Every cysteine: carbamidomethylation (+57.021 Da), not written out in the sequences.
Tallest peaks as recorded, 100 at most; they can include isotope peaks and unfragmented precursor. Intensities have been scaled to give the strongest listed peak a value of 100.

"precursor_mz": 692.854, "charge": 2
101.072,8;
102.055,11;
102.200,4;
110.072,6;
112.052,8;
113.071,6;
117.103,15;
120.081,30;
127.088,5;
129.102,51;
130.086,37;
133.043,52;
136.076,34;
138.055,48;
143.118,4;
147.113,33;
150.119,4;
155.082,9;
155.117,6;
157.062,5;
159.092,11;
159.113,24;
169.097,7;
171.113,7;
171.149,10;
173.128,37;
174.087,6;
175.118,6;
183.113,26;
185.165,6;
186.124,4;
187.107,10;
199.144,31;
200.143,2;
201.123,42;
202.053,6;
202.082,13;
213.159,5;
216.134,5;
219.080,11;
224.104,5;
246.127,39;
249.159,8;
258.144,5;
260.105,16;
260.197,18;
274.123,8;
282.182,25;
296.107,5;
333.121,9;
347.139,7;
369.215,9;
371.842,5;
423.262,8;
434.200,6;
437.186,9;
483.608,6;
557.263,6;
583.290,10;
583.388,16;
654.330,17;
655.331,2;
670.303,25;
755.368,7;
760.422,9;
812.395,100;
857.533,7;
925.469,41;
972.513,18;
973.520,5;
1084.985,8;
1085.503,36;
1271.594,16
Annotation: y7 = 812.395 | imm(C(cam)) = 133.043 | y1-H2O = 129.102 | b2 = 201.123 | y8 = 925.469 | internal-CL-CO = 246.127 | y1-NH3 = 130.086 | a2 = 173.128 | y9 = 1085.503 | imm(Y) = 136.076 | y1 = 147.113 | b2-H2O = 183.113 | b3-H2O = 282.182 | internal-SV-CO = 159.113 | y2 = 260.197 | y5 = 654.330 | internal-VC = 260.105 | y11 = 1271.594 | internal-SV = 187.107 | y4 = 583.290 | internal-TAC = 333.121 | internal-CYL = 437.186 | internal-CL = 274.123 | y3 = 423.262 | internal-SVC = 347.139 | internal-SV-H2O = 169.097 | internal-LG = 171.113 | y6 = 755.368 | internal-LG-CO = 143.118 | y5+i = 655.331
Match: ISVCLGTACYLK
Assignment confidence: 99%
Mods: only the fixed ones; Chemical formula: C60H101N15O18S2; Bonds covered: 11 of 11; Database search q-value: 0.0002; Source protein: NADH dehydrogenase (Ubiquinone) 24 kDa subunit (TPE_0916, S5ZLF9); Stretches of unproven order: none

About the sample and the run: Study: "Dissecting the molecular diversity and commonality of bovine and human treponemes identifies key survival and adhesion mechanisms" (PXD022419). Recorded for this sample: organism: Treponema pedis; material: cell pellet. Digestion was done with trypsin. Instrument: Q Exactive.